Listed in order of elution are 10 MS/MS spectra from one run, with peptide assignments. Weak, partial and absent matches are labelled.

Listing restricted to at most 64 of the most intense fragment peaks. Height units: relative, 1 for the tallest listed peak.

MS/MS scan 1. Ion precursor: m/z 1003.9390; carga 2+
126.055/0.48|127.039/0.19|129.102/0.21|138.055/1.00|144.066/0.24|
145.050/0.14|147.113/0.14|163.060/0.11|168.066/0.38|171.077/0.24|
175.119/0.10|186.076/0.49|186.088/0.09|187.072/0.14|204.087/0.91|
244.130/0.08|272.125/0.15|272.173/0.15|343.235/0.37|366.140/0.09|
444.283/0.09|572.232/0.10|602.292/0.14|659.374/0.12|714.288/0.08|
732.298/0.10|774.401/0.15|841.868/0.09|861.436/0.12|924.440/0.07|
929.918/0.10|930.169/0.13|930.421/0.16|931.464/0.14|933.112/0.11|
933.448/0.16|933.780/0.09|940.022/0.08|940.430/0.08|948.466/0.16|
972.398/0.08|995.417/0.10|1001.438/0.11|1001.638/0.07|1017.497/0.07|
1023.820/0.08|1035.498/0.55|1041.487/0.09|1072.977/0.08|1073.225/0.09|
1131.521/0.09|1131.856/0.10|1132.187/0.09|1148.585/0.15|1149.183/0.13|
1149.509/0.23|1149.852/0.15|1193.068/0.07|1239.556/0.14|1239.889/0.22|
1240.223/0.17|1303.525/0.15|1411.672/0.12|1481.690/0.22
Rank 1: EAEGEDNNISSSN(+0.98)GSATPVK, highly likely
Explained intensity: 20% | Measured neutral mass: 2005.863 Da | Order not fixed by the main ion series: E1-N8, G14-A16, P18-V19
Assignments:
126.055/0.48 = unassigned|127.039/0.19 = unassigned|129.102/0.21 = y1-H2O|138.055/1.00 = unassigned|144.066/0.24 = unassigned|
145.050/0.14 = unassigned|147.113/0.14 = y1|163.060/0.11 = unassigned|168.066/0.38 = unassigned|171.077/0.24 = unassigned|
175.119/0.10 = unassigned|186.076/0.49 = unassigned|186.088/0.09 = unassigned|187.072/0.14 = unassigned|204.087/0.91 = unassigned|
244.130/0.08 = unassigned|272.125/0.15 = unassigned|272.173/0.15 = unassigned|343.235/0.37 = y3|366.140/0.09 = unassigned|
444.283/0.09 = y4|572.232/0.10 = unassigned|602.292/0.14 = unassigned|659.374/0.12 = y7|714.288/0.08 = unassigned|
732.298/0.10 = unassigned|774.401/0.15 = y8|841.868/0.09 = unassigned|861.436/0.12 = y9|924.440/0.07 = unassigned|
929.918/0.10 = unassigned|930.169/0.13 = unassigned|930.421/0.16 = y19-H2O++|931.464/0.14 = unassigned|933.112/0.11 = unassigned|
933.448/0.16 = unassigned|933.780/0.09 = unassigned|940.022/0.08 = unassigned|940.430/0.08 = unassigned|948.466/0.16 = y10|
972.398/0.08 = b9|995.417/0.10 = unassigned|1001.438/0.11 = unassigned|1001.638/0.07 = unassigned|1017.497/0.07 = unassigned|
1023.820/0.08 = unassigned|1035.498/0.55 = y11|1041.487/0.09 = unassigned|1072.977/0.08 = unassigned|1073.225/0.09 = unassigned|
1131.521/0.09 = unassigned|1131.856/0.10 = unassigned|1132.187/0.09 = unassigned|1148.585/0.15 = y12|1149.183/0.13 = unassigned|
1149.509/0.23 = unassigned|1149.852/0.15 = unassigned|1193.068/0.07 = unassigned|1239.556/0.14 = unassigned|1239.889/0.22 = unassigned|
1240.223/0.17 = unassigned|1303.525/0.15 = unassigned|1411.672/0.12 = unassigned|1481.690/0.22 = unassigned

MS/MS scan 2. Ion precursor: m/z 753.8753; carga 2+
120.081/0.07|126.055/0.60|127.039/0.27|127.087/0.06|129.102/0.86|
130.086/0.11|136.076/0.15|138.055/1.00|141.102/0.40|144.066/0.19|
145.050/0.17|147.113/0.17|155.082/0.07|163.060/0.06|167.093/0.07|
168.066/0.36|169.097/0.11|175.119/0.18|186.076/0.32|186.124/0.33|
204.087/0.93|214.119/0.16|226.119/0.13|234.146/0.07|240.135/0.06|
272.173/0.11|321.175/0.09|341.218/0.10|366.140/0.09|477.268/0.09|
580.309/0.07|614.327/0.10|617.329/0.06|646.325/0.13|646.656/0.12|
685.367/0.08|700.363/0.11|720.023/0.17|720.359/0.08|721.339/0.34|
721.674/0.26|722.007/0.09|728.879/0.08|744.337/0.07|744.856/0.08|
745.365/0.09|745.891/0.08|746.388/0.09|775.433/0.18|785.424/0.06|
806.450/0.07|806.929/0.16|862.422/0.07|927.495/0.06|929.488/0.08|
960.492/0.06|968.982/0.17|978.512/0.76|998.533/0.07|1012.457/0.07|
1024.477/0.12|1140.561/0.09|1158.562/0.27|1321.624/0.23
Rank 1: (+57.02)-KYC(+57.02)AEIAHGVSSK, more likely than not; alternatively K(+57.02)YC(+57.02)AEIAHGVSSK, less likely
Measured neutral mass: 1505.736 Da
Assignments for the first candidate:
120.081/0.07 = unassigned|126.055/0.60 = unassigned|127.039/0.27 = unassigned|127.087/0.06 = unassigned|129.102/0.86 = y1-H2O|
130.086/0.11 = y1-NH3|136.076/0.15 = immonium Y|138.055/1.00 = unassigned|141.102/0.40 = unassigned|144.066/0.19 = unassigned|
145.050/0.17 = unassigned|147.113/0.17 = y1|155.082/0.07 = unassigned|163.060/0.06 = unassigned|167.093/0.07 = unassigned|
168.066/0.36 = unassigned|169.097/0.11 = unassigned|175.119/0.18 = unassigned|186.076/0.32 = unassigned|186.124/0.33 = b1|
204.087/0.93 = unassigned|214.119/0.16 = unassigned|226.119/0.13 = unassigned|234.146/0.07 = y2|240.135/0.06 = unassigned|
272.173/0.11 = unassigned|321.175/0.09 = y3|341.218/0.10 = unassigned|366.140/0.09 = unassigned|477.268/0.09 = y5|
580.309/0.07 = unassigned|614.327/0.10 = y6|617.329/0.06 = unassigned|646.325/0.13 = unassigned|646.656/0.12 = unassigned|
685.367/0.08 = y7|700.363/0.11 = unassigned|720.023/0.17 = unassigned|720.359/0.08 = unassigned|721.339/0.34 = unassigned|
721.674/0.26 = unassigned|722.007/0.09 = unassigned|728.879/0.08 = unassigned|744.337/0.07 = unassigned|744.856/0.08 = unassigned|
745.365/0.09 = prec-NH3++|745.891/0.08 = unassigned|746.388/0.09 = unassigned|775.433/0.18 = unassigned|785.424/0.06 = unassigned|
806.450/0.07 = unassigned|806.929/0.16 = unassigned|862.422/0.07 = unassigned|927.495/0.06 = y9|929.488/0.08 = unassigned|
960.492/0.06 = unassigned|968.982/0.17 = unassigned|978.512/0.76 = unassigned|998.533/0.07 = y10|1012.457/0.07 = unassigned|
1024.477/0.12 = unassigned|1140.561/0.09 = y11-H2O|1158.562/0.27 = y11|1321.624/0.23 = y12

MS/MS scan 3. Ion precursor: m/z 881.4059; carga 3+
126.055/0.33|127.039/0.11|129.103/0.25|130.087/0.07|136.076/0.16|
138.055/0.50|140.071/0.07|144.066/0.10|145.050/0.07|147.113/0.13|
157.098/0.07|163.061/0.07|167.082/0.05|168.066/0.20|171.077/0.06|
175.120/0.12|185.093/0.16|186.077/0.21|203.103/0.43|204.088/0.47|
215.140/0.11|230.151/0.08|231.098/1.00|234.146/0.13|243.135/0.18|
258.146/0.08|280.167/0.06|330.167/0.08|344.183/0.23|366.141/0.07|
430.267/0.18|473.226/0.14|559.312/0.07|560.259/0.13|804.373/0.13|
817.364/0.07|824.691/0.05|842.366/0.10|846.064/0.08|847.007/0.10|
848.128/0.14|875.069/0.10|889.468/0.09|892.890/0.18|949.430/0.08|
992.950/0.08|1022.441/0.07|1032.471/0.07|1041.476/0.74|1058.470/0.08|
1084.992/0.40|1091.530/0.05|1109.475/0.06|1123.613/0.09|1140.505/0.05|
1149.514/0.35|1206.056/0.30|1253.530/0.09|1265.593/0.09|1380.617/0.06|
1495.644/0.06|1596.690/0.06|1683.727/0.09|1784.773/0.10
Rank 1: TEIESPSITSTDDSSSDSKDEPVSK at M+1, almost certain
Explained intensity: 65% | Measured neutral mass: 2641.196 Da (M+1 peak) | Order not fixed by the main ion series: T1-E2, S16-D17, S18-D20, P22-V23
Assignments:
126.055/0.33 = unassigned|127.039/0.11 = unassigned|129.103/0.25 = y1-H2O|130.087/0.07 = y1-NH3|136.076/0.16 = unassigned|
138.055/0.50 = unassigned|140.071/0.07 = unassigned|144.066/0.10 = unassigned|145.050/0.07 = unassigned|147.113/0.13 = y1|
157.098/0.07 = internal SP-CO|163.061/0.07 = unassigned|167.082/0.05 = internal SP-H2O|168.066/0.20 = unassigned|171.077/0.06 = unassigned|
175.120/0.12 = unassigned|185.093/0.16 = internal SP|186.077/0.21 = unassigned|203.103/0.43 = a2|204.088/0.47 = unassigned|
215.140/0.11 = internal IT|230.151/0.08 = unassigned|231.098/1.00 = b2|234.146/0.13 = y2|243.135/0.18 = internal EI|
258.146/0.08 = unassigned|280.167/0.06 = unassigned|330.167/0.08 = internal IES|344.183/0.23 = b3|366.141/0.07 = unassigned|
430.267/0.18 = y4|473.226/0.14 = b4|559.312/0.07 = y5|560.259/0.13 = b5|804.373/0.13 = y23+++|
817.364/0.07 = unassigned|824.691/0.05 = unassigned|842.366/0.10 = y16++|846.064/0.08 = unassigned|847.007/0.10 = unassigned|
848.128/0.14 = unassigned|875.069/0.10 = prec-H2O+++|889.468/0.09 = y8|892.890/0.18 = y17++|949.430/0.08 = y18++|
992.950/0.08 = y19++|1022.441/0.07 = unassigned|1032.471/0.07 = y20-H2O++|1041.476/0.74 = y20++|1058.470/0.08 = unassigned|
1084.992/0.40 = y21++|1091.530/0.05 = y10|1109.475/0.06 = unassigned|1123.613/0.09 = unassigned|1140.505/0.05 = y22-H2O++|
1149.514/0.35 = y22++|1206.056/0.30 = y23++|1253.530/0.09 = unassigned|1265.593/0.09 = y12|1380.617/0.06 = y13|
1495.644/0.06 = y14|1596.690/0.06 = y15|1683.727/0.09 = y16|1784.773/0.10 = y17

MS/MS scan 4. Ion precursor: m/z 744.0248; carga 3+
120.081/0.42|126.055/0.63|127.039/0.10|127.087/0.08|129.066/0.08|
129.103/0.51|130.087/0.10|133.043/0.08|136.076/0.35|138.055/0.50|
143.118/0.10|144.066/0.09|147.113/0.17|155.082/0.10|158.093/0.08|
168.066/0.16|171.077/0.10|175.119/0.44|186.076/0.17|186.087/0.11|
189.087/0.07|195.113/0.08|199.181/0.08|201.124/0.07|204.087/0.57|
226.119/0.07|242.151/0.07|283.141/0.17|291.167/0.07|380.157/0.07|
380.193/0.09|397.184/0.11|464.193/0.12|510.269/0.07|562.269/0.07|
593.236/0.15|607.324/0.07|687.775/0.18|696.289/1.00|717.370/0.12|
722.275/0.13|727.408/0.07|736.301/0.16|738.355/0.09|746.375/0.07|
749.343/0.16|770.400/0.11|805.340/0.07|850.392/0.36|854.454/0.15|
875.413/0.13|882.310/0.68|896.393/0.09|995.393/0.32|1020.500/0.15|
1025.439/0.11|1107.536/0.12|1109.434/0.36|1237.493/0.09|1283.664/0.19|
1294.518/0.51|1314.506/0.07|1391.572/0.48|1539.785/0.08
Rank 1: unassigned
Measured neutral mass: 2229.053 Da

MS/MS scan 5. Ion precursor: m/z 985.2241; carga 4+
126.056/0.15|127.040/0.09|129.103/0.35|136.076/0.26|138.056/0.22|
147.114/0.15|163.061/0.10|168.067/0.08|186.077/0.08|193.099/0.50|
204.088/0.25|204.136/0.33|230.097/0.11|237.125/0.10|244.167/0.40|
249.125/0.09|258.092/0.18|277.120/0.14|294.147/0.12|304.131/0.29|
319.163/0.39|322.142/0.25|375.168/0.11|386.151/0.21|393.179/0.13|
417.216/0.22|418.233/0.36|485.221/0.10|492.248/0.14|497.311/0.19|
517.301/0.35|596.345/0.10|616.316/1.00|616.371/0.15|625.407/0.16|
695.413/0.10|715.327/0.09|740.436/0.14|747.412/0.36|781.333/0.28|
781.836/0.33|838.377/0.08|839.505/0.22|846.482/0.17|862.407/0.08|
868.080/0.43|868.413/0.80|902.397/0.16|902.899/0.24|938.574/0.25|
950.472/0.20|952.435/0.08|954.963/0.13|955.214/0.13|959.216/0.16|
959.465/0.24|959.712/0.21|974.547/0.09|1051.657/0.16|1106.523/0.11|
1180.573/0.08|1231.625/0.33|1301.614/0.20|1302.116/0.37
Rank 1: no confident match
Measured neutral mass: 3936.867 Da

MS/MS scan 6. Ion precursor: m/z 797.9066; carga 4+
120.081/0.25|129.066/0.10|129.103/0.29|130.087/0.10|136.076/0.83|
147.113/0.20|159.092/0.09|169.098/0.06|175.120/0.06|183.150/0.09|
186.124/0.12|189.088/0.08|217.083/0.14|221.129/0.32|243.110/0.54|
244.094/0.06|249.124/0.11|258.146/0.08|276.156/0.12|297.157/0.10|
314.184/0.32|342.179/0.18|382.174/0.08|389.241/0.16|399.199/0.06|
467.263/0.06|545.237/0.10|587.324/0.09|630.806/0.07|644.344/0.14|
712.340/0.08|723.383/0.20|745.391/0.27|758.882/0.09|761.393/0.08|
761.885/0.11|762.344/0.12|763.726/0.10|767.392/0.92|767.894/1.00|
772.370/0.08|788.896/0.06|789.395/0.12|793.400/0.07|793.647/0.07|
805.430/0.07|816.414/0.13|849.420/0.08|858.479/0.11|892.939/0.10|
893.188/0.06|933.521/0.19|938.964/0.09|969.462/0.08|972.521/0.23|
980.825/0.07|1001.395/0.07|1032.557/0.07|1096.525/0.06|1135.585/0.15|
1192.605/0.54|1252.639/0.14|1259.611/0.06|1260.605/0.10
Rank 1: TFGDAIIH(+57.02)VSHIDYAVEDNTPLPEHGVGK, less likely; alternatively TFGDAIIHVSH(+57.02)IDYAVEDNTPLPEHGVGK, less likely
Measured neutral mass: 3187.597 Da
Assignments for the first candidate:
120.081/0.25 = immonium F|129.066/0.10 = unassigned|129.103/0.29 = y1-H2O|130.087/0.10 = y1-NH3|136.076/0.83 = immonium Y|
147.113/0.20 = y1|159.092/0.09 = unassigned|169.098/0.06 = unassigned|175.120/0.06 = unassigned|183.150/0.09 = unassigned|
186.124/0.12 = y2-H2O|189.088/0.08 = unassigned|217.083/0.14 = unassigned|221.129/0.32 = a2|243.110/0.54 = unassigned|
244.094/0.06 = internal GDA|249.124/0.11 = b2|258.146/0.08 = unassigned|276.156/0.12 = unassigned|297.157/0.10 = unassigned|
314.184/0.32 = unassigned|342.179/0.18 = unassigned|382.174/0.08 = unassigned|389.241/0.16 = unassigned|399.199/0.06 = unassigned|
467.263/0.06 = y9++|545.237/0.10 = unassigned|587.324/0.09 = unassigned|630.806/0.07 = unassigned|644.344/0.14 = unassigned|
712.340/0.08 = unassigned|723.383/0.20 = y7|745.391/0.27 = unassigned|758.882/0.09 = unassigned|761.393/0.08 = unassigned|
761.885/0.11 = unassigned|762.344/0.12 = unassigned|763.726/0.10 = unassigned|767.392/0.92 = unassigned|767.894/1.00 = unassigned|
772.370/0.08 = unassigned|788.896/0.06 = unassigned|789.395/0.12 = unassigned|793.400/0.07 = prec-H2O++++|793.647/0.07 = prec-NH3++++|
805.430/0.07 = unassigned|816.414/0.13 = unassigned|849.420/0.08 = b15++|858.479/0.11 = unassigned|892.939/0.10 = unassigned|
893.188/0.06 = unassigned|933.521/0.19 = y9|938.964/0.09 = unassigned|969.462/0.08 = unassigned|972.521/0.23 = unassigned|
980.825/0.07 = y27+++|1001.395/0.07 = unassigned|1032.557/0.07 = unassigned|1096.525/0.06 = unassigned|1135.585/0.15 = unassigned|
1192.605/0.54 = unassigned|1252.639/0.14 = unassigned|1259.611/0.06 = unassigned|1260.605/0.10 = unassigned

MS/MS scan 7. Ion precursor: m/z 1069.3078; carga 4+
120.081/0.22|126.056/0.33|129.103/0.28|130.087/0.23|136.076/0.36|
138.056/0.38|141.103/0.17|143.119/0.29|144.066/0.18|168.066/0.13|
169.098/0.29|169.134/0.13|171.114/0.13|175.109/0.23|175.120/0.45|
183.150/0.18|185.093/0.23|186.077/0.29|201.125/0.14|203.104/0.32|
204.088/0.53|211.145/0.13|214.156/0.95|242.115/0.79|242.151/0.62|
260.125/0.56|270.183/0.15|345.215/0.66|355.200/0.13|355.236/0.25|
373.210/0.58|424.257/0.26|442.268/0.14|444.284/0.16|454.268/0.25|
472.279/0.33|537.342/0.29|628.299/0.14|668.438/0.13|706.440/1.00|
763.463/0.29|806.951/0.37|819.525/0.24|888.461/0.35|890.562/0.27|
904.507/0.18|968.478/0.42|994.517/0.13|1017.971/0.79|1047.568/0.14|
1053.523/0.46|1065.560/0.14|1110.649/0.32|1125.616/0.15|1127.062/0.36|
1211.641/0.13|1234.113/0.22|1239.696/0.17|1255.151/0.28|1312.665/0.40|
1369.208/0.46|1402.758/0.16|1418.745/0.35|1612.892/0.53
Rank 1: (+57.02)-AIISLLQNEQKPSTQVDVFGIC(+57.02)PTEVSTSHEGGAVIVHR, less likely
Measured neutral mass: 4273.202 Da
Assignments:
120.081/0.22 = immonium F|126.056/0.33 = unassigned|129.103/0.28 = unassigned|130.087/0.23 = unassigned|136.076/0.36 = unassigned|
138.056/0.38 = unassigned|141.103/0.17 = unassigned|143.119/0.29 = unassigned|144.066/0.18 = unassigned|168.066/0.13 = unassigned|
169.098/0.29 = unassigned|169.134/0.13 = unassigned|171.114/0.13 = unassigned|175.109/0.23 = unassigned|175.120/0.45 = y1|
183.150/0.18 = unassigned|185.093/0.23 = unassigned|186.077/0.29 = unassigned|201.125/0.14 = unassigned|203.104/0.32 = unassigned|
204.088/0.53 = unassigned|211.145/0.13 = unassigned|214.156/0.95 = a2|242.115/0.79 = unassigned|242.151/0.62 = b2|
260.125/0.56 = unassigned|270.183/0.15 = unassigned|345.215/0.66 = unassigned|355.200/0.13 = unassigned|355.236/0.25 = b3|
373.210/0.58 = unassigned|424.257/0.26 = b4-H2O|442.268/0.14 = b4|444.284/0.16 = unassigned|454.268/0.25 = unassigned|
472.279/0.33 = unassigned|537.342/0.29 = b5-H2O|628.299/0.14 = internal PSTQVD|668.438/0.13 = b6|706.440/1.00 = unassigned|
763.463/0.29 = unassigned|806.951/0.37 = unassigned|819.525/0.24 = unassigned|888.461/0.35 = y17++|890.562/0.27 = unassigned|
904.507/0.18 = b16++|968.478/0.42 = y18++|994.517/0.13 = unassigned|1017.971/0.79 = unassigned|1047.568/0.14 = unassigned|
1053.523/0.46 = y20++|1065.560/0.14 = unassigned|1110.649/0.32 = unassigned|1125.616/0.15 = unassigned|1127.062/0.36 = y21++|
1211.641/0.13 = unassigned|1234.113/0.22 = y23++|1239.696/0.17 = unassigned|1255.151/0.28 = unassigned|1312.665/0.40 = unassigned|
1369.208/0.46 = unassigned|1402.758/0.16 = unassigned|1418.745/0.35 = unassigned|1612.892/0.53 = unassigned

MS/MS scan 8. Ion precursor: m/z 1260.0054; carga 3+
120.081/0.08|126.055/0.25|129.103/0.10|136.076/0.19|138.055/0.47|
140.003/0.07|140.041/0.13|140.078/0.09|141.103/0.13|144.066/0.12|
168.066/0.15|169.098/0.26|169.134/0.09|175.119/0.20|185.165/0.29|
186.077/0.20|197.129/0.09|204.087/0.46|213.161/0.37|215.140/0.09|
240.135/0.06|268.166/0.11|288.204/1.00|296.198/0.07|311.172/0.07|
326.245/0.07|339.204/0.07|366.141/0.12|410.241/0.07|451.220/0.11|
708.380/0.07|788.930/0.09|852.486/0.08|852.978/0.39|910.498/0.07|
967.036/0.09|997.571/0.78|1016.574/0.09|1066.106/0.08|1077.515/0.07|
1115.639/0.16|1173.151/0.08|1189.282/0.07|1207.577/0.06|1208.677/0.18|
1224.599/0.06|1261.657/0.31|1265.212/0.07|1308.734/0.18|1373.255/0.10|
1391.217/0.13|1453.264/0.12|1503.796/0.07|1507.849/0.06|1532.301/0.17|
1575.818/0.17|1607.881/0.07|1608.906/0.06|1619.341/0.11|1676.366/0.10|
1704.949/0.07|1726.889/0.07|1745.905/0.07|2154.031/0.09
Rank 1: LVLTNSSGTC(+57.02)ESIADVVVLDKPNRPN(+0.98)GPIEVVDIR, highly likely
Explained intensity: 57% | Measured neutral mass: 3776.994 Da | Order not fixed by the main ion series: L1-V2, P22-N26, G27-D33
Assignments:
120.081/0.08 = unassigned|126.055/0.25 = unassigned|129.103/0.10 = unassigned|136.076/0.19 = unassigned|138.055/0.47 = unassigned|
140.003/0.07 = unassigned|140.041/0.13 = unassigned|140.078/0.09 = unassigned|141.103/0.13 = unassigned|144.066/0.12 = unassigned|
168.066/0.15 = unassigned|169.098/0.26 = unassigned|169.134/0.09 = unassigned|175.119/0.20 = y1|185.165/0.29 = a2|
186.077/0.20 = unassigned|197.129/0.09 = internal LT-H2O|204.087/0.46 = unassigned|213.161/0.37 = b2|215.140/0.09 = internal LT|
240.135/0.06 = unassigned|268.166/0.11 = internal GPI|288.204/1.00 = y2|296.198/0.07 = unassigned|311.172/0.07 = unassigned|
326.245/0.07 = b3|339.204/0.07 = unassigned|366.141/0.12 = unassigned|410.241/0.07 = unassigned|451.220/0.11 = unassigned|
708.380/0.07 = unassigned|788.930/0.09 = y14++|852.486/0.08 = unassigned|852.978/0.39 = y15++|910.498/0.07 = y16++|
967.036/0.09 = y17++|997.571/0.78 = y9|1016.574/0.09 = y18++|1066.106/0.08 = y19++|1077.515/0.07 = unassigned|
1115.639/0.16 = y20++|1173.151/0.08 = y21++|1189.282/0.07 = y33+++|1207.577/0.06 = unassigned|1208.677/0.18 = y22++|
1224.599/0.06 = unassigned|1261.657/0.31 = unassigned|1265.212/0.07 = y23++|1308.734/0.18 = y24++|1373.255/0.10 = y25++|
1391.217/0.13 = b26++|1453.264/0.12 = y26++|1503.796/0.07 = y27++|1507.849/0.06 = unassigned|1532.301/0.17 = y28++|
1575.818/0.17 = y29++|1607.881/0.07 = unassigned|1608.906/0.06 = unassigned|1619.341/0.11 = y30++|1676.366/0.10 = y31++|
1704.949/0.07 = y15|1726.889/0.07 = y32++|1745.905/0.07 = b33++|2154.031/0.09 = unassigned

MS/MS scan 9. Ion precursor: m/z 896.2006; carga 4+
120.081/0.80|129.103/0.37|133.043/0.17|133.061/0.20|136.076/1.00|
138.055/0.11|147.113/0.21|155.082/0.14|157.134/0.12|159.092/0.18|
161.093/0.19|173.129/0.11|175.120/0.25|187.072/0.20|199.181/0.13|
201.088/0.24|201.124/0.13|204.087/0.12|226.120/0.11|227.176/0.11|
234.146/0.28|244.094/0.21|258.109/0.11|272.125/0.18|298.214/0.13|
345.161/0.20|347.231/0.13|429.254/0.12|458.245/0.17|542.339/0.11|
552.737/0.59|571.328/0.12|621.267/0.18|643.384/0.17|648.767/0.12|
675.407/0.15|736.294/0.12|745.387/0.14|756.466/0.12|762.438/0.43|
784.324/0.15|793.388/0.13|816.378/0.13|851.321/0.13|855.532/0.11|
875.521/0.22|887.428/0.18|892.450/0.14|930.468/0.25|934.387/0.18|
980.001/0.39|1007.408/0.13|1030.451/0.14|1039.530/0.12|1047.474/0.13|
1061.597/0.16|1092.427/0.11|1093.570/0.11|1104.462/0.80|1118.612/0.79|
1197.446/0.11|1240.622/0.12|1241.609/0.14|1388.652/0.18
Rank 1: TVDVPAALKEAAPN(+0.98)GIDC(+57.02)YFDNVGGEISSQIISK at M+2, more likely than not; alternatively TVDVPAALKEAAPNGIDC(+57.02)YFDN(+0.98)VGGEISSQIISK at M+2, less likely; alternatively TVDVPAALKEAAPNGIDC(+57.02)YFDNVGGEISSQIISK at M+3, less likely
Measured neutral mass: 3580.773 Da (M+2 peak)
Assignments for the first candidate:
120.081/0.80 = immonium F|129.103/0.37 = y1-H2O|133.043/0.17 = immonium C(cam)|133.061/0.20 = unassigned|136.076/1.00 = immonium Y|
138.055/0.11 = unassigned|147.113/0.21 = y1|155.082/0.14 = unassigned|157.134/0.12 = unassigned|159.092/0.18 = unassigned|
161.093/0.19 = unassigned|173.129/0.11 = a2|175.120/0.25 = unassigned|187.072/0.20 = unassigned|199.181/0.13 = unassigned|
201.088/0.24 = unassigned|201.124/0.13 = b2|204.087/0.12 = unassigned|226.120/0.11 = unassigned|227.176/0.11 = unassigned|
234.146/0.28 = y2|244.094/0.21 = internal GGE|258.109/0.11 = unassigned|272.125/0.18 = internal EAA|298.214/0.13 = unassigned|
345.161/0.20 = unassigned|347.231/0.13 = y3|429.254/0.12 = unassigned|458.245/0.17 = unassigned|542.339/0.11 = unassigned|
552.737/0.59 = unassigned|571.328/0.12 = unassigned|621.267/0.18 = unassigned|643.384/0.17 = unassigned|648.767/0.12 = unassigned|
675.407/0.15 = y6|736.294/0.12 = unassigned|745.387/0.14 = unassigned|756.466/0.12 = unassigned|762.438/0.43 = y7|
784.324/0.15 = unassigned|793.388/0.13 = unassigned|816.378/0.13 = unassigned|851.321/0.13 = unassigned|855.532/0.11 = unassigned|
875.521/0.22 = y8|887.428/0.18 = unassigned|892.450/0.14 = unassigned|930.468/0.25 = unassigned|934.387/0.18 = unassigned|
980.001/0.39 = unassigned|1007.408/0.13 = unassigned|1030.451/0.14 = unassigned|1039.530/0.12 = unassigned|1047.474/0.13 = unassigned|
1061.597/0.16 = y10|1092.427/0.11 = unassigned|1093.570/0.11 = unassigned|1104.462/0.80 = unassigned|1118.612/0.79 = y11|
1197.446/0.11 = unassigned|1240.622/0.12 = unassigned|1241.609/0.14 = unassigned|1388.652/0.18 = unassigned

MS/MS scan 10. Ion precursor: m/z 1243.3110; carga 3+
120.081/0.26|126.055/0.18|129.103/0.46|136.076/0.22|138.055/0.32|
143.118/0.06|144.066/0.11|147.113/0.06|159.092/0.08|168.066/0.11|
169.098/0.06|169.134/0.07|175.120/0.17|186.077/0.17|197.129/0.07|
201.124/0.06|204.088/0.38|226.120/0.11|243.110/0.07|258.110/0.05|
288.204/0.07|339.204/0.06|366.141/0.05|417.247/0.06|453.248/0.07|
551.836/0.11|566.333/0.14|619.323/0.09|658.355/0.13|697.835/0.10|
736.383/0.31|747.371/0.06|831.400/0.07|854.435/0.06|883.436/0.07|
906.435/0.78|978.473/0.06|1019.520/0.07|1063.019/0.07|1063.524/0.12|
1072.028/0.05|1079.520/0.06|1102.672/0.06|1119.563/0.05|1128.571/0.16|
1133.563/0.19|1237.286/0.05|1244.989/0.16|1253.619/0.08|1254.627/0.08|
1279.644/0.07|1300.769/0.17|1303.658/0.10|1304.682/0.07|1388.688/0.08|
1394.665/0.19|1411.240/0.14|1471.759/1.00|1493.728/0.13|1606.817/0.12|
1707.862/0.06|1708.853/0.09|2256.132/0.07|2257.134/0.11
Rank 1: DSFLRPDFTSLDVLTFSGSGIPAGINIPNYDEIR at M+1, almost certain
Explained intensity: 64% | Measured neutral mass: 3726.911 Da (M+1 peak) | Order not fixed by the main ion series: D1-R5, P6-D7, S10-L11, F16-G20, P22-A23, G24-I25, P28-D31
Assignments:
120.081/0.26 = immonium F|126.055/0.18 = unassigned|129.103/0.46 = unassigned|136.076/0.22 = immonium Y|138.055/0.32 = unassigned|
143.118/0.06 = unassigned|144.066/0.11 = unassigned|147.113/0.06 = unassigned|159.092/0.08 = unassigned|168.066/0.11 = unassigned|
169.098/0.06 = internal PA|169.134/0.07 = unassigned|175.120/0.17 = y1|186.077/0.17 = unassigned|197.129/0.07 = unassigned|
201.124/0.06 = internal SL|204.088/0.38 = unassigned|226.120/0.11 = internal PAG|243.110/0.07 = unassigned|258.110/0.05 = unassigned|
288.204/0.07 = y2|339.204/0.06 = internal GIPA|366.141/0.05 = unassigned|417.247/0.06 = y3|453.248/0.07 = internal PAGIN|
551.836/0.11 = unassigned|566.333/0.14 = internal PAGINI|619.323/0.09 = b5|658.355/0.13 = unassigned|697.835/0.10 = b12++|
736.383/0.31 = y13++|747.371/0.06 = b13++|831.400/0.07 = b7|854.435/0.06 = b15++|883.436/0.07 = unassigned|
906.435/0.78 = y7|978.473/0.06 = b8|1019.520/0.07 = y8|1063.019/0.07 = b20-H2O++|1063.524/0.12 = b20-H2O++ iso1|
1072.028/0.05 = b20++|1079.520/0.06 = b9|1102.672/0.06 = unassigned|1119.563/0.05 = b21-H2O++|1128.571/0.16 = b21++|
1133.563/0.19 = y9|1237.286/0.05 = prec-NH3+++|1244.989/0.16 = unassigned|1253.619/0.08 = unassigned|1254.627/0.08 = unassigned|
1279.644/0.07 = b11|1300.769/0.17 = unassigned|1303.658/0.10 = y11|1304.682/0.07 = unassigned|1388.688/0.08 = unassigned|
1394.665/0.19 = b12|1411.240/0.14 = b27++|1471.759/1.00 = y13|1493.728/0.13 = b13|1606.817/0.12 = b14|
1707.862/0.06 = b15|1708.853/0.09 = b15 iso1|2256.132/0.07 = b21|2257.134/0.11 = b21 iso1

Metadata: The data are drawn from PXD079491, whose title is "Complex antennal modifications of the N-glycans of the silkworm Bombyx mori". This sample is of Bombyx mori origin. Silkworm proteins, HILIC-enriched and trypsin-digested in solution (or gel bands in-gel digested), run on an Ultimate 3000 nano-HPLC with PepMap precolumn and a Q Exactive HF by LC-MS/MS. enzyme=trypsin. Acquisition: HCD on Q Exactive HF.